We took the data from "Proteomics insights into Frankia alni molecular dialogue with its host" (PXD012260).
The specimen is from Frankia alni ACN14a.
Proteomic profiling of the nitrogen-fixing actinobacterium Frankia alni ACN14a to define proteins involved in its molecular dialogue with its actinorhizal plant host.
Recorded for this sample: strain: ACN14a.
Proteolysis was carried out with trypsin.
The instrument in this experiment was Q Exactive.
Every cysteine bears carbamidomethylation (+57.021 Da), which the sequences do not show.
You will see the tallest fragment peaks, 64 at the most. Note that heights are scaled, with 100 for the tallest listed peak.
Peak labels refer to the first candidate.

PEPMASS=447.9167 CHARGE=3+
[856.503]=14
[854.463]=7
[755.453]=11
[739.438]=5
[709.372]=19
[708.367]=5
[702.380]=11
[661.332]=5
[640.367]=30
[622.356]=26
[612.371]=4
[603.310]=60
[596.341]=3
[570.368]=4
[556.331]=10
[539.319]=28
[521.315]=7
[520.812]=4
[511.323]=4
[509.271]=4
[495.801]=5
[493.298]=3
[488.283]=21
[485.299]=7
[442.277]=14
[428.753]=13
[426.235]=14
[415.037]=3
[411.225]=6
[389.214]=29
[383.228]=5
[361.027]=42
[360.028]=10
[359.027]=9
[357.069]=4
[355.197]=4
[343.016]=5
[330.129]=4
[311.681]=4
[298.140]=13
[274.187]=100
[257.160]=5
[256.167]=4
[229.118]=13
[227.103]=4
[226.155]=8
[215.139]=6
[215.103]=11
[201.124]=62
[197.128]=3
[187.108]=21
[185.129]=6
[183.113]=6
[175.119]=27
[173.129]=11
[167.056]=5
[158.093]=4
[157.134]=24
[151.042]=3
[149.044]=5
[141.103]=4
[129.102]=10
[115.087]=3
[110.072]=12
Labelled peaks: y1 +R 175.119, y2 +V 274.187, y3 +D 389.214, y4 +V 488.283, y5 +D 603.310, y6 +V 702.380, b2 +KP 226.155, b3 +E 355.197, b4 +A 426.235, b5 +I 539.319, b6 +T 640.367, b7 +V 739.438, b8 +D 854.463, y1-NH3 158.093, y2-NH3 257.160, b6-H2O 622.356, b6-H2O++ 311.681, a5 511.323, a6 612.371, internal AI-CO 157.134, internal TV-CO 173.129, internal TV-H2O 183.113, internal AI 185.129, internal VD-CO 187.108, internal IT-H2O 197.128, internal TV 201.124, internal VD 215.103, internal IT 215.139, internal PE 227.103, internal PEA 298.140, internal DVD 330.129, internal PEAI 411.225
Call: KPEAITVDVDVR (near certain, 99%)
Modifications: none
Error: -1.3 ppm
Share of listed intensity explained: 68%
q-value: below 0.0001
From protein: tRNA(Ile)-lysidine synthase (hpt, Q0RBH6)
Residues: 577-588
Organism: Frankia alni
Neutral mass: 1340.728 Da
Stretches of unproven order: K1-P2